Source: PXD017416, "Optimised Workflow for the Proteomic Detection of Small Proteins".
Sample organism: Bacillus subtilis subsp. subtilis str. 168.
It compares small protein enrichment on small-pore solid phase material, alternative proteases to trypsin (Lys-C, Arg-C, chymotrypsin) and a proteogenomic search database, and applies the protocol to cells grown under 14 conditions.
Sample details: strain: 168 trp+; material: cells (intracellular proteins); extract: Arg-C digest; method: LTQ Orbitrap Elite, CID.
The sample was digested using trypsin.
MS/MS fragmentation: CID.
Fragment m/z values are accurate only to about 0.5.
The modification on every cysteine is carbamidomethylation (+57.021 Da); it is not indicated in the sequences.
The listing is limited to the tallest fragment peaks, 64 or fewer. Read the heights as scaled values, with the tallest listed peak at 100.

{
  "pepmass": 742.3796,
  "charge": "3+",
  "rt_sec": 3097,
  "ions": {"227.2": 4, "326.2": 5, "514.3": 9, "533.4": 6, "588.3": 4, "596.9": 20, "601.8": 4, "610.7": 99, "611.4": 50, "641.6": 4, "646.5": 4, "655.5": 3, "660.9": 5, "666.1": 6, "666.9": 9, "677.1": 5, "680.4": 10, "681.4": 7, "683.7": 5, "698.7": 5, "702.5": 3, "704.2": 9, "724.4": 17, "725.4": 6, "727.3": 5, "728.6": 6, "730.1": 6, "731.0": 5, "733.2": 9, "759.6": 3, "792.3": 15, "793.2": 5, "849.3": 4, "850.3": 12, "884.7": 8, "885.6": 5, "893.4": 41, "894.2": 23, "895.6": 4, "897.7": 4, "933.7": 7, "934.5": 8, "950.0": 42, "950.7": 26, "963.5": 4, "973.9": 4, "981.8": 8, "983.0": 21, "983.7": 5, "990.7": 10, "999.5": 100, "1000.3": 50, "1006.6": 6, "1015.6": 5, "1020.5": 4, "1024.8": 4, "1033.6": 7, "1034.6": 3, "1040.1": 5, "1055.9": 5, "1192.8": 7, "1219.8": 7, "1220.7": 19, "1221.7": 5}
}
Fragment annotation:
m/z 596.9: y10^2
m/z 646.5: y11^2
m/z 704.2: b12^2
m/z 934.5: b8
m/z 983.0: y17^2 or b17^2
m/z 1015.6: b9-H2O
m/z 1033.6: b9
m/z 1034.6: b9 isotope
m/z 1040.1: b18^2
Peptide call: IFVTTEGWVPIYEKDSVNQ
How sure: 0.85
Mods: none
Molecular formula: C103H153N23O32
Theoretical neutral mass: 2224.1052 Da
Error: +5.3 ppm
Order not shown by the fragments: I1-W8, P10-Y12, E13-N18